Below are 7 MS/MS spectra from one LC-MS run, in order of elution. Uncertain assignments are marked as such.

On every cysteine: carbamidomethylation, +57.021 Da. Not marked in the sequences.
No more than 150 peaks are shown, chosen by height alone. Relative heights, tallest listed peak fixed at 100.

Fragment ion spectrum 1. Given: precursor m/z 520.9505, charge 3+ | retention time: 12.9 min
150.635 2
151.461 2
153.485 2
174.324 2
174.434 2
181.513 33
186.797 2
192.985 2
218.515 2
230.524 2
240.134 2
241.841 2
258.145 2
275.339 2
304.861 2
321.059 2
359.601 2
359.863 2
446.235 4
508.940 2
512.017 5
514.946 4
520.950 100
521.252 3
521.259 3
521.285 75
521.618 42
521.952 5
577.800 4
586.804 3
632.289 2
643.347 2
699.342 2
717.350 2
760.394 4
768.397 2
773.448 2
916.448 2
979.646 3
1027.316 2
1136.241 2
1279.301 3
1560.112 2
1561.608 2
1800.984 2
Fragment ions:
773.448 → y6+
717.350 → b7+
916.448 → b9+
586.804 → b11++
643.347 → b12++
258.145 → y2-H2O+
699.342 → b7-H2O+
577.800 → b11-H2O++
514.946 → prec-H2O+++
520.950 → prec+++
521.285 → prec+++ isotope
521.618 → prec+++ 2nd isotope
521.952 → prec+++ 3rd isotope
Sequences that fit:
#1 VRAESSSAQKQLEK (fairly high)

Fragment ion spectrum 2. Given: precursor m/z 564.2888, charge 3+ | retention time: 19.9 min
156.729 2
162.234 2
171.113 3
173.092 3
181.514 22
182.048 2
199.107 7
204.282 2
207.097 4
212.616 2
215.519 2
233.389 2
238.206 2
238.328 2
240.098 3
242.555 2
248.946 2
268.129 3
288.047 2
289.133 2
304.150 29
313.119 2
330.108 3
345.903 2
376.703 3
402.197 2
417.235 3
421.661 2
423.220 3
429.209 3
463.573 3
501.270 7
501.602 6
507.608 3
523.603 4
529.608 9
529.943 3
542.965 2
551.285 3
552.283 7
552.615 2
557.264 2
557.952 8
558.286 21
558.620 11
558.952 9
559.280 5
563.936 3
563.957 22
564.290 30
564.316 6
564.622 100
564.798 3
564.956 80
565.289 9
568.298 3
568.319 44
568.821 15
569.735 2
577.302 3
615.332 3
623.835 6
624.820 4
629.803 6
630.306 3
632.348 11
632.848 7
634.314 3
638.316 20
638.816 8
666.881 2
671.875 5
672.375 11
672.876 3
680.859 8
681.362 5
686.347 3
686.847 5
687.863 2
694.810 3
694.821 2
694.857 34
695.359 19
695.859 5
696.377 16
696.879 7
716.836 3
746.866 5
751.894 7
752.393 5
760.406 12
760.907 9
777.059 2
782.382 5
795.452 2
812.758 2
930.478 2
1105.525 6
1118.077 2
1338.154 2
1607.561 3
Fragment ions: no assignments
Sequences that fit: no reliable match

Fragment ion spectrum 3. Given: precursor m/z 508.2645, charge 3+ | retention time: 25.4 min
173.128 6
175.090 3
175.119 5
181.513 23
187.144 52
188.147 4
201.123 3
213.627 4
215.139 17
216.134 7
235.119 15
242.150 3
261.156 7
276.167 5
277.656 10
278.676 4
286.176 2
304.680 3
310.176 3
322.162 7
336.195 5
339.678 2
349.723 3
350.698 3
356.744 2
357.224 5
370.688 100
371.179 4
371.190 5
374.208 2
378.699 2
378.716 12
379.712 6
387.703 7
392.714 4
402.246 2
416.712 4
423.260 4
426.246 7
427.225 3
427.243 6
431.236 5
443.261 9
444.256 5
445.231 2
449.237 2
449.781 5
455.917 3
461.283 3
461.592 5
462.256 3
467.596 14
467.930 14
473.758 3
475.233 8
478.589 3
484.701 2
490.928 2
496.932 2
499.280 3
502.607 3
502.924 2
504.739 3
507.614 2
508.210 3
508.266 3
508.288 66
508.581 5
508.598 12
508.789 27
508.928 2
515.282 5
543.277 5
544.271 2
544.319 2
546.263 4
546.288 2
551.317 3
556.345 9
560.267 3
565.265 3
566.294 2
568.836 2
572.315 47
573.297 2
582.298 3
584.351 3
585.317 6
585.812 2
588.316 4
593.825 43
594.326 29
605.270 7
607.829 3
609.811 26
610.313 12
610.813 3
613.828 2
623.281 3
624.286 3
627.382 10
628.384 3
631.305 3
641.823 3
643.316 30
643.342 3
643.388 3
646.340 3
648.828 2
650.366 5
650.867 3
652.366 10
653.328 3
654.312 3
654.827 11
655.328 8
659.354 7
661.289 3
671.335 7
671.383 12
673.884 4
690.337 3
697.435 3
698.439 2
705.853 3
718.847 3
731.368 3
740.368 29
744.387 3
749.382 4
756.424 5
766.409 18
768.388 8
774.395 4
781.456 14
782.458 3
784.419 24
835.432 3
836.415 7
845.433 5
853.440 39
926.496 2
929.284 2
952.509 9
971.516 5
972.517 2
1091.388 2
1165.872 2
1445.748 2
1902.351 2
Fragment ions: no assignments
Sequences that fit: unidentified

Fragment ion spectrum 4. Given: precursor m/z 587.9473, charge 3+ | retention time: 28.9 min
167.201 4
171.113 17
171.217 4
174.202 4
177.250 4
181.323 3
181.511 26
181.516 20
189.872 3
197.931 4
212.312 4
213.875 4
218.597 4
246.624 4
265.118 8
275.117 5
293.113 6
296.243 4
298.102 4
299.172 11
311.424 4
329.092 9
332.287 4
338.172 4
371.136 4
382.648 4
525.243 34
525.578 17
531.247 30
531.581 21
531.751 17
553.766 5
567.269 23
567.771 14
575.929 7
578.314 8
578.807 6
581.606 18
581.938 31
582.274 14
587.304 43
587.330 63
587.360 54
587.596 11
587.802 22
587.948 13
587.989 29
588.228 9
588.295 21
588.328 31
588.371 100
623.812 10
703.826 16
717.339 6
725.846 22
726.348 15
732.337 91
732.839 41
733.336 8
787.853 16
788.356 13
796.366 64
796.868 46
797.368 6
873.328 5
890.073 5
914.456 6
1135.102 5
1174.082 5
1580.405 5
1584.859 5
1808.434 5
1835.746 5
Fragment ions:
338.172 → y5++
567.269 → y9++
623.812 → y10++
703.826 → y11++
732.337 → y12++
796.366 → y13++
531.247 → y13+++
171.113 → b2+
299.172 → b3+
787.853 → y13-NH3++
587.948 → prec+++
531.581 → y13+++ isotope
567.771 → y9++ isotope
732.839 → y12++ isotope
733.336 → y12++ 2nd isotope
788.356 → y13-NH3++ isotope
796.868 → y13++ isotope
797.368 → y13++ 2nd isotope
Sequences that fit:
#1 AVQGCIAQVCRPSCR (fairly high)

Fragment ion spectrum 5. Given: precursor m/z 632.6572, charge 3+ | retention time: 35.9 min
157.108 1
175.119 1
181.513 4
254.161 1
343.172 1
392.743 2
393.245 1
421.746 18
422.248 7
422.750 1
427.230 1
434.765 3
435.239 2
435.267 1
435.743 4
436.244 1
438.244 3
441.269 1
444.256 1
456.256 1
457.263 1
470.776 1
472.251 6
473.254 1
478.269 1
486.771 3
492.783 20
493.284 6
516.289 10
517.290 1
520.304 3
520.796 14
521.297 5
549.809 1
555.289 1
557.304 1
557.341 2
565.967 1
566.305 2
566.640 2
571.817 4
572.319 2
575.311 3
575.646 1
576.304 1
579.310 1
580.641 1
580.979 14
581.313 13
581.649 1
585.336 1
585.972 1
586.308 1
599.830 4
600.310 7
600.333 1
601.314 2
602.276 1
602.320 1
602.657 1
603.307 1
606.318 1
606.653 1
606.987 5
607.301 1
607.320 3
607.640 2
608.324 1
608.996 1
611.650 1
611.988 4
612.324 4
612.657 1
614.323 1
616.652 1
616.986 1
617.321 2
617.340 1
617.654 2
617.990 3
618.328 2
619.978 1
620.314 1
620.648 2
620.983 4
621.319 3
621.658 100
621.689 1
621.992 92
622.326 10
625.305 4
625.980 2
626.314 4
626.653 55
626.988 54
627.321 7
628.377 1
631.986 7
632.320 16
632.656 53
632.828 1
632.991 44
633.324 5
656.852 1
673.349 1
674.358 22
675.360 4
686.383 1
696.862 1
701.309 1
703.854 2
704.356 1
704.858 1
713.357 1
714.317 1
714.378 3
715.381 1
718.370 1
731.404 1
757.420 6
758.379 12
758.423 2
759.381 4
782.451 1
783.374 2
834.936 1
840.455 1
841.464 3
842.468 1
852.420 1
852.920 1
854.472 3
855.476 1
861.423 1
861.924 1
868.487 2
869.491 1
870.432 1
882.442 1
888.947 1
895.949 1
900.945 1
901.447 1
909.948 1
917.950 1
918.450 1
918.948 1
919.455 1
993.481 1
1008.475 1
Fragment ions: no assignments
Sequences that fit: unidentified

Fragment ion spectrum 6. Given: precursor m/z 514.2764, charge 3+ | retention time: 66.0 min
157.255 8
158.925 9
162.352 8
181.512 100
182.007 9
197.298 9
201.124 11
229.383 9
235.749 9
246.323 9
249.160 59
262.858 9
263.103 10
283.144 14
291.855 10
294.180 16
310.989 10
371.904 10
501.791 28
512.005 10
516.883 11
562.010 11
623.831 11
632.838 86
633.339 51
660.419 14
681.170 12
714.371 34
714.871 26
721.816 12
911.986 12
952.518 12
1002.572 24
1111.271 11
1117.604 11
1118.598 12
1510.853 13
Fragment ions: no assignments
Sequences that fit: none found

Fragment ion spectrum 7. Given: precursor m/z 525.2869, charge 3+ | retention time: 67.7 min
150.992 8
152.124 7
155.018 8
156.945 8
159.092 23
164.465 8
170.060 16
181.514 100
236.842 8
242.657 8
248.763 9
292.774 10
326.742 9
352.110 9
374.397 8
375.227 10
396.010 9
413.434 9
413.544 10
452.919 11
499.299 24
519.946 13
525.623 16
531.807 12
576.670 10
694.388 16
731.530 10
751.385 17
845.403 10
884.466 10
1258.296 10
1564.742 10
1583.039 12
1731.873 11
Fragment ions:
499.299 → y4+
751.385 → y6+
531.807 → y9++
694.388 → y12++
159.092 → immonium W
Sequences that fit:
#1 WPDLLVVHDPLNR (fairly high)

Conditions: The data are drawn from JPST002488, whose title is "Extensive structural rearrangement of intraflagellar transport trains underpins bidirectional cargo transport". The specimen is from Chlamydomonas reinhardtii. Sample conditions: strain: CC-4422 (dhc1b-3, mt+); genotype: dhc1b-3 temperature-sensitive dynein-2 heavy chain mutant; material: cilia; treatment: 34 °C for 10 hours, in situ DSSO cross-linking; medium: Tris-acetate-phosphate (TAP); extract: DSSO cross-linked peptides, size exclusion chromatography fraction; fraction: SEC B12. Proteins were cut into peptides with trypsin. Tandem mass spectra were obtained on Orbitrap Eclipse.